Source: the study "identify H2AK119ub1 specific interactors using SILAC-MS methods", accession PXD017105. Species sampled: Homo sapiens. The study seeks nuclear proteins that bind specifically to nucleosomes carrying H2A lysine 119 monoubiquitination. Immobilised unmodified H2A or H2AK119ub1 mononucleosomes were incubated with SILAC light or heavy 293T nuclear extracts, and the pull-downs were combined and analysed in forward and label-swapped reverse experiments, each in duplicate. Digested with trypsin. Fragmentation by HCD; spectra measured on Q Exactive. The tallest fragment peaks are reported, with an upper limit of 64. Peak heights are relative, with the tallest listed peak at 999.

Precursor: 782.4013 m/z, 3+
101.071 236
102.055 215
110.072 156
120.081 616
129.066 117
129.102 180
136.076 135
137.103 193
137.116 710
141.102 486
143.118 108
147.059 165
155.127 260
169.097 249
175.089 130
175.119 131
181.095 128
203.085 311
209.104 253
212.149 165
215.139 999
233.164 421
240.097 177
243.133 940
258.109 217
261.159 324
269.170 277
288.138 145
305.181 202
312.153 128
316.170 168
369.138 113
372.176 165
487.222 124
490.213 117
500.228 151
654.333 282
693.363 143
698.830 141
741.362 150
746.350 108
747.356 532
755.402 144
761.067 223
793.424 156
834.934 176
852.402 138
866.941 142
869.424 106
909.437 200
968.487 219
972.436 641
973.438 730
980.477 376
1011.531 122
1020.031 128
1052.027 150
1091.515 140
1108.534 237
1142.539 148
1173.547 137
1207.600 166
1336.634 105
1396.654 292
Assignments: 101.071: Q immonium; 102.055: E immonium; 137.116: y1-H2O; 155.127: y1; 215.139: a2; 243.133: b2; 269.170: y2; 372.176: b3; 693.363: y5; 761.067: prec-CH4SO^3; 793.424: y13^2; 866.941: y14^2; 909.437: y7; 980.477: y8; 1020.031: y17-CH4SO^2; 1052.027: y17^2; 1091.515: y9-NH3; 1108.534: y9; 1207.600: y10; 1336.634: y11
Match: LEEQLM[Oxidation]K[Label:13C(6)15N(2)]LEVQATDR[Label:13C(6)15N(4)]EENK[Label:13C(6)15N(2)] (confidence 99%)
Modifications: oxidation on M6, a heavy SILAC label on K7, a heavy SILAC label on R15 and a heavy SILAC label on K19
Formula: C78[13C]18H163N19[15N]8O37S
Theoretical neutral mass: 2344.1791 Da
Mass error: +1.3 ppm
Explained intensity: 38%
Cleavages seen: 12 of 18
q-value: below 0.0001
Measured neutral mass: 2344.182 Da